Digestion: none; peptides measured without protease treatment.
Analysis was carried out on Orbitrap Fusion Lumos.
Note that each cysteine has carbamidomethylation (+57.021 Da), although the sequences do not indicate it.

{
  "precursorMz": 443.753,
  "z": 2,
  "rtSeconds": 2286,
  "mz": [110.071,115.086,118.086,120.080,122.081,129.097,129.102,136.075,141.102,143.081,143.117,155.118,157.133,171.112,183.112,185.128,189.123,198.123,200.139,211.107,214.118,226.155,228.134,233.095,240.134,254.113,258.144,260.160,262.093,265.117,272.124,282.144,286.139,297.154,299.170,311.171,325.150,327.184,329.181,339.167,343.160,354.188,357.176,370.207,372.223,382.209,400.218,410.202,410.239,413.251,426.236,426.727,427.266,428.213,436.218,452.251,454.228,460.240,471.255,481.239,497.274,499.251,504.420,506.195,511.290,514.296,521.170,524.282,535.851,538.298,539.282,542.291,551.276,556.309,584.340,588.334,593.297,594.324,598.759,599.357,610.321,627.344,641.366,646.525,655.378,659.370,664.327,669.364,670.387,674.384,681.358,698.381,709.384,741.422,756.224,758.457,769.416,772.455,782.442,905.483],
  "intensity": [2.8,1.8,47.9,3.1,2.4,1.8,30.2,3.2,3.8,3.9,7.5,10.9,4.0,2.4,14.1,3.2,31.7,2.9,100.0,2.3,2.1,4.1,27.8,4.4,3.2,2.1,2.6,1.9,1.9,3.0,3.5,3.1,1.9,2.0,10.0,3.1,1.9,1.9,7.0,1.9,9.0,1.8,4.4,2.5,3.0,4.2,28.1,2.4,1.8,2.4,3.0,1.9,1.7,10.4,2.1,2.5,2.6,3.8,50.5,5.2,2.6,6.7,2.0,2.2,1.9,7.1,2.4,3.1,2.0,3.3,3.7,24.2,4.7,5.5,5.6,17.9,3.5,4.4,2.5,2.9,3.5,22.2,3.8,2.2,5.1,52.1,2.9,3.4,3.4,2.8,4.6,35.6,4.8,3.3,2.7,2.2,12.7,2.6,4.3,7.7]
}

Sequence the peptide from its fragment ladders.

The precursor m/z of 443.753 at charge 2+ translates to a neutral mass of 885.491 Da.

The y ladder begins at 19.018 (water plus a proton) and is read from the C-terminus:
y1 118.086: +99.068 = V
y2 189.123: +71.037 = A
y3 260.160: +71.037 = A
y5 460.240: +200.080 = a gap, perhaps A + E
y6 588.334: +128.094 = K
y7 659.370: +71.036 = A
y8 772.455: +113.085 = L/I
What remains between the final y ion and the whole peptide (MH+)? 114.04 = N

b series, read from the N-terminus, starting from a proton (1.007):
b2 228.134: +227.127 = a gap, perhaps A + R, or L/I + N, or Q + V
b3 299.170: +71.036 = A
b4 427.266: +128.096 = K
b5 556.309: +129.043 = E
b6 627.344: +71.035 = A
b7 698.381: +71.037 = A
b8 769.416: +71.035 = A
The gap from the last b ion to the whole peptide (MH+, less water) is 99.07, which corresponds to V

The peptide in the match is NLAKEAAAV, at 885.492 Da by calculation. The masses do not tell L from I, so that choice is not read from the ladders.

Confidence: very strong, 99%
Peak annotations: [(118.086, "y(1)"), (189.123, "y(2)"), (260.160, "y(3)"), (460.240, "y(5)"), (588.334, "y(6)"), (659.370, "y(7)"), (772.455, "y(8)"), (228.134, "b(2)"), (299.170, "b(3)"), (427.266, "b(4)"), (556.309, "b(5)"), (627.344, "b(6)"), (698.381, "b(7)"), (769.416, "b(8)"), (171.112, "y(2)-H2O"), (641.366, "y(7)-H2O"), (211.107, "b(2)-NH3"), (282.144, "b(3)-NH3"), (410.239, "b(4)-NH3"), (538.298, "b(5)-H2O"), (539.282, "b(5)-NH3"), (610.321, "b(6)-NH3"), (681.358, "b(7)-NH3"), (200.139, "a(2)"), (670.387, "a(7)"), (741.422, "a(8)"), (115.086, "internal AA-CO"), (143.081, "internal AA"), (157.133, "internal LA-CO"), (185.128, "internal LA"), (214.118, "internal AAA"), (240.134, "internal KE-H2O"), (254.113, "internal EAA-H2O"), (258.144, "internal KE"), (272.124, "internal EAA"), (311.171, "internal AKE-H2O"), (329.181, "internal AKE"), (343.160, "internal EAAA"), (400.218, "internal AKEA")]